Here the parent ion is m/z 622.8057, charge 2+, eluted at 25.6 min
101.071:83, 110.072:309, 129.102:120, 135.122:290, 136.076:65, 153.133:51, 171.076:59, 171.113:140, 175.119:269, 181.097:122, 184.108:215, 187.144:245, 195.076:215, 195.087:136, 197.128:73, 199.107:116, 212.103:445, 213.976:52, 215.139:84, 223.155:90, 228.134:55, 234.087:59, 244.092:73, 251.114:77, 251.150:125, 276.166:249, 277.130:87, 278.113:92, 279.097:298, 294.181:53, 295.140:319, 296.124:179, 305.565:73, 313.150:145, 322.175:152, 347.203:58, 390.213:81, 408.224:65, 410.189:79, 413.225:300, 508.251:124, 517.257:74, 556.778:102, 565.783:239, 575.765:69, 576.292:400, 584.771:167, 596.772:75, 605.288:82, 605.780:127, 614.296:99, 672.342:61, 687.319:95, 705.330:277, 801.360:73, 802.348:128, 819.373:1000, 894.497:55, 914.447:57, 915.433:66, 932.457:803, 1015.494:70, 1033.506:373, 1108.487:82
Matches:
1. NPTLNEYHTR	0.99
Chemical formula: C53H81N17O18
Theoretical neutral mass: 1243.5945 Da
Precursor mass error: +1.8 ppm
Bonds covered: 9 of 9
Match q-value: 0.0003
Peptide ends: one end was not made by the enzyme
Marked peaks:
110.07  imm. H
136.08  imm. Y
171.11  PT-CO internal
175.12  y1+
181.10  PT-H2O internal
184.11  a2+
187.14  TL-CO internal
195.08  b2-NH3+
197.13  TL-H2O internal
199.11  PT internal
212.10  b2+
215.14  TL internal
228.13  LN internal
244.09  NE internal
276.17  y2+
295.14  b3-H2O+
296.12  b3-NH3+
313.15  b3+
408.22  b4-H2O+
410.19  y6++
413.23  y3+
508.25  y8-H2O++
517.26  y8++
556.78  y9-H2O++
565.78  y9++
576.29  y4+
614.30  prec-NH3++
687.32  y5-H2O+
705.33  y5+
801.36  y6-H2O+
802.35  y6-NH3+
819.37  y6+
914.45  y7-H2O+
915.43  y7-NH3+
932.46  y7+
1015.49  y8-H2O+
1033.51  y8+

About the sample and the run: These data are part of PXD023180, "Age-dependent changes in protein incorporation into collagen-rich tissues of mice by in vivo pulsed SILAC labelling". Organism(s): Mus musculus. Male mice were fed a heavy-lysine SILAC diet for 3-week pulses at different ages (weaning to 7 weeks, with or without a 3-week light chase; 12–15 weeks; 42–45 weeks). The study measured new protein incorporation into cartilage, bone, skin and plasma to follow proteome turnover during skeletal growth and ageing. Experimental condition: treatment: pulsed SILAC heavy lysine diet. Protease for the digest: trypsin. Peptide fragmentation: HCD.